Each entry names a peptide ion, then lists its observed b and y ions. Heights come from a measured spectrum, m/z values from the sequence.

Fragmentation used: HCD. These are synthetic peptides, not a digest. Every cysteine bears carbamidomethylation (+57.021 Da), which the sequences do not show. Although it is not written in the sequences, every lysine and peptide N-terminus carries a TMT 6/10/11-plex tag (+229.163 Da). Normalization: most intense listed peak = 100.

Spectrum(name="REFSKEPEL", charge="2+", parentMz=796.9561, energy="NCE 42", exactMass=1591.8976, mz=np.array([358.197,386.271,515.314,553.840,618.361,662.382,666.887,731.409,749.414,931.530,1078.598]), intensity=np.array([24.0,57.0,18.0,40.0,100.0,10.0,16.0,50.0,33.0,19.0,39.0]), assignment=["y3","b1","b2","b5 2+","b6 2+","b3","b7 2+","b8 2+","b4","y6","y7"])

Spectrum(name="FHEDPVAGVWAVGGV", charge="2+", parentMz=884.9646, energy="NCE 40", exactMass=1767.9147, mz=np.array([118.086,175.108,232.129,331.198,377.239,513.266,514.298,541.777,591.311,643.340,684.351,719.869,758.367,855.420,954.488,1025.525,1082.547,1181.615]), intensity=np.array([5.0,6.0,7.0,2.0,12.0,26.0,15.0,59.0,4.0,14.0,2.0,8.0,100.0,7.0,10.0,7.0,21.0,11.0]), assignment=["y1","y2","y3","y4","b1","b7 2+","b2","b8 2+","b9 2+","b3","b10 2+","b11 2+","b4","b5","b6","b7","b8","b9"])

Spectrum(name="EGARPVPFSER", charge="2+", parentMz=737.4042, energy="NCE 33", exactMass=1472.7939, mz=np.array([175.119,304.162,359.213,416.234,487.271,558.301,585.827,635.315,643.372,650.348,831.436,839.494,1115.596,1170.647,1299.689]), intensity=np.array([90.6,6.2,15.6,3.1,6.2,100.0,3.1,15.6,25.0,34.4,50.0,9.4,3.1,3.1,46.9]), assignment=["y1","y2","b1","b2","b3","y10 2+","b9 2+","y5","b4","b10 2+","y7","b6","y10","b9","b10"])

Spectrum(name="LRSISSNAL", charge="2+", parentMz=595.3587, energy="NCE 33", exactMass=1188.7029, mz=np.array([132.102,203.139,317.182,343.254,350.239,393.755,404.214,437.271,491.246,494.293,499.355,529.811,699.471,786.503,847.463,873.536,987.578,1058.616]), intensity=np.array([13.0,19.0,2.0,3.0,4.0,6.0,1.0,9.0,1.0,100.0,3.0,92.0,2.0,2.0,2.0,4.0,14.0,5.0]), assignment=["y1","y2","y3","b1","b4 2+","b5 2+","y4","b6 2+","y5","b7 2+","b2","b8 2+","b4","b5","y8","b6","b7","b8"])

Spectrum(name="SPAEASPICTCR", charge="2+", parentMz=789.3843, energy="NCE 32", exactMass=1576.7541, mz=np.array([175.119,317.202,335.150,436.197,485.292,596.228,614.335,631.287,685.372,772.404,806.365,869.457,893.397,964.434,982.541,1093.476,1142.571,1164.514,1243.619,1261.566,1403.650]), intensity=np.array([15.0,100.0,4.0,4.0,7.0,5.0,23.0,9.0,16.0,34.0,19.0,1.0,16.0,24.0,16.0,8.0,6.0,6.0,4.0,77.0,7.0]), assignment=["y1","b1","y2","y3","b3","y4","b4","y11 2+","b5","b6","y6","b7","y7","y8","b8","y9","b9","y10","b10","y11","b11"])

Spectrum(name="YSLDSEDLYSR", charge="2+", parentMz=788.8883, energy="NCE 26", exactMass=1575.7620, mz=np.array([175.119,262.151,393.234,425.214,480.266,538.298,593.350,653.325,708.377,782.368,795.409,869.400,924.451,984.427,1039.478,1097.511,1152.562,1184.543,1315.625,1402.658]), intensity=np.array([19.0,4.0,24.0,4.0,11.0,99.0,10.0,18.0,74.0,2.0,5.0,77.0,14.0,11.0,100.0,9.0,26.0,27.0,13.0,10.0]), assignment=["y1","y2","b1","y3","b2","y4","b3","y5","b4","y6","b5","y7","b6","y8","b7","y9","b8","y10","b9","b10"])

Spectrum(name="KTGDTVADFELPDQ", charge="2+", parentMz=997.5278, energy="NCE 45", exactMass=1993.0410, mz=np.array([147.076,262.103,359.156,566.342,587.428,623.856,688.476,697.390,745.497,860.524,961.572,1060.640,1131.677,1246.704,1393.773]), intensity=np.array([13.9,21.5,22.8,20.3,24.0,100.0,5.1,1.3,2.5,38.0,11.4,5.1,3.8,19.0,1.3]), assignment=["y1","y2","y3","b7 2+","b1","b8 2+","b2","b9 2+","b3","b4","b5","b6","b7","b8","b9"])

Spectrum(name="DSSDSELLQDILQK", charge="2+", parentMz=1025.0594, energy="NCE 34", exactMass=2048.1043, mz=np.array([345.197,376.276,432.229,504.334,519.261,617.418,634.288,721.320,730.502,845.529,850.363,963.447,973.588,1076.531,1086.672,1199.756,1204.589,1319.616,1328.799,1415.831,1432.700,1530.858,1545.785,1617.890,1673.843,1704.922]), intensity=np.array([44.0,70.0,15.0,63.0,10.0,55.0,100.0,14.0,65.0,32.0,54.0,54.0,33.0,36.0,27.0,17.0,17.0,57.0,5.0,30.0,18.0,3.0,9.0,4.0,5.0,5.0]), assignment=["b1","y1","b2","y2","b3","y3","b4","b5","y4","y5","b6","b7","y6","b8","y7","y8","b9","b10","y9","y10","b11","y11","b12","y12","b13","y13"])

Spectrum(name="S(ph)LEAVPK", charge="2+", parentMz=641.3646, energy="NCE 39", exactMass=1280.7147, mz=np.array([376.276,397.169,473.328,572.397,639.295,643.434,710.332,772.477,809.401,885.561]), intensity=np.array([18.0,9.0,100.0,7.0,5.0,6.0,5.0,4.0,4.0,3.0]), assignment=["y1","b1","y2","y3","b3","y4","b4","y5","b5","y6"])

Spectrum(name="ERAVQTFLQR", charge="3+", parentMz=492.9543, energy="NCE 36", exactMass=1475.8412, mz=np.array([175.119,208.634,258.161,282.169,293.679,303.178,343.213,359.213,407.243,416.262,457.766,515.314,531.301,559.825,563.330,586.351,587.843,651.872,664.378,685.419,792.436,813.478,891.505,914.526,962.542,1061.594,1174.678]), intensity=np.array([100.0,1.0,38.0,3.0,11.0,19.0,8.0,8.0,23.0,31.0,58.0,1.0,85.0,9.0,33.0,1.0,42.0,26.0,45.0,4.0,24.0,2.0,9.0,5.0,9.0,9.0,4.0]), assignment=["y1","y3 2+","b2 2+","y4 2+","b3 2+","y2","b4 2+","b1","b5 2+","y3","b6 2+","b2","b7 2+","y9 2+","y4","b3","b8 2+","b9 2+","y5","b4","y6","b5","y7","b6","y8","b7","b8"])

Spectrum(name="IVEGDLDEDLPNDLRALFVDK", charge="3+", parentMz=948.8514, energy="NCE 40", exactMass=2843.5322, mz=np.array([343.254,376.276,442.323,491.303,539.335,571.365,590.371,595.877,628.387,653.390,710.411,737.440,743.414,758.938,815.480,850.524,856.498,872.993,921.561,937.515,962.497,971.525,995.028,1051.570,1077.662,1100.567,1128.091,1137.594,1190.746,1202.116,1215.594,1235.139,1251.650,1328.678,1516.869,1629.953,1654.801]), intensity=np.array([86.0,90.0,43.0,21.0,4.0,36.0,17.0,100.0,10.0,2.0,2.0,26.0,60.0,15.0,80.0,14.0,12.0,4.0,24.0,11.0,1.0,36.0,2.0,6.0,2.0,10.0,1.0,4.0,12.0,3.0,64.0,6.0,5.0,13.0,6.0,2.0,3.0]), assignment=["b1","y1","b2","y2","y7 2+","b3","y3","y8 2+","b4","y9 2+","y10 2+","y4","b5","y11 2+","y12 2+","y5","b6","y13 2+","y6","y14 2+","b15 2+","b7","y15 2+","y16 2+","y7","b8","b18 2+","y18 2+","y8","y19 2+","b9","b20 2+","y20 2+","b10","y11","y12","b13"])